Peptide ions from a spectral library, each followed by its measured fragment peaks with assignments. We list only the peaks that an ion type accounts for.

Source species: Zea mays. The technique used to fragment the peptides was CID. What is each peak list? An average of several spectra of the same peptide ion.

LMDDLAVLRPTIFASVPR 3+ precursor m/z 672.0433
217.133 10 a2
475.178 16 b4
529.302 9 y5
560.266 11 a5
572.326 9 y10++
588.261 8 b5
628.870 22 y11++
659.300 9 b6
676.367 13 y6
678.401 26 y12++
713.920 50 y13++
770.460 22 y14++
827.977 20 y15++
885.487 100 y16++
951.006 32 y17++
Probability correct: 0.99